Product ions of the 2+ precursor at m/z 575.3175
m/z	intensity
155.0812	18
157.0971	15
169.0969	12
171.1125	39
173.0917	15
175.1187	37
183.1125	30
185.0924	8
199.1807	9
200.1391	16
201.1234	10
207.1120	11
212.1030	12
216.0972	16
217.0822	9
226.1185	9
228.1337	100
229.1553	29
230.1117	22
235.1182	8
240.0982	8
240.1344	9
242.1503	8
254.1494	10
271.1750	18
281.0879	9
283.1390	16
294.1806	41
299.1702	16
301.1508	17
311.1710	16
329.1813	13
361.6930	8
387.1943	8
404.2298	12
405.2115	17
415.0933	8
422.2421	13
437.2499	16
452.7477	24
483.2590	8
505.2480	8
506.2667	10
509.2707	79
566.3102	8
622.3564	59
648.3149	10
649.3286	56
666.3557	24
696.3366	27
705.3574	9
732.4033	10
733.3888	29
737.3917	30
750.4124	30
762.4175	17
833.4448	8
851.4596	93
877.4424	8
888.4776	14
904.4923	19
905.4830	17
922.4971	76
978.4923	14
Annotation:
y2 294.18
y3 422.24
y4 509.27
y5 622.36
y6 750.41
y7 851.46
y8 922.50
b3 228.13
b4 299.17
y3-H2O 404.23
y3-NH3 405.21
y6-H2O 732.40
y6-NH3 733.39
y7-H2O 833.44
y8-H2O 904.49
y8-H2O(2+) 452.75
a3 200.14
a4 271.18
parent-H2O(2+) 566.31
int(AT-H2O) 155.08
int(GV) 157.10
int(VA) 171.11
int(AT) 173.09
int(LS-H2O) 183.11
int(LS) 201.12
int(TQ-H2O) 212.10
int(SQ) 216.10
int(TQ) 230.11
int(QL) 242.15
int(ATQ-H2O) 283.14
int(ATQ) 301.15
int(QLS-H2O) 311.17
int(QLS) 329.18
Candidates:
- AGVATQLSQFK (0.99)
Molecular formula: C51H84N14O16 | Calculated monoisotopic mass: 1148.6190 Da | Error: +1.3 ppm | Intensity explained: 67% | Bonds covered: 7 of 10 | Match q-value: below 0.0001 | Source protein: HAD-superfamily subfamily IIA hydrolase, TIGR01459 (SPO3151, Q5LNQ2) | Measured neutral mass: 1148.620 Da

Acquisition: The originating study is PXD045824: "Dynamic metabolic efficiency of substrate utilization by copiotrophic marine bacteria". Organisms in this study: Alteromonas macleodii and Ruegeria pomeroyi DSS-3. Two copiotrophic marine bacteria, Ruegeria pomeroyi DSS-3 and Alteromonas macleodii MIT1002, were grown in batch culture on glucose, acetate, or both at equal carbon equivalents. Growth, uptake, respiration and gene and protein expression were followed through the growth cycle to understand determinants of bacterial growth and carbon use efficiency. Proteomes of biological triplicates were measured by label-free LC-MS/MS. Recorded for this sample: strain: DSS-3; material: cells; medium: acetate. Proteins were cut into peptides with trypsin. Acquisition instrument: Orbitrap Fusion.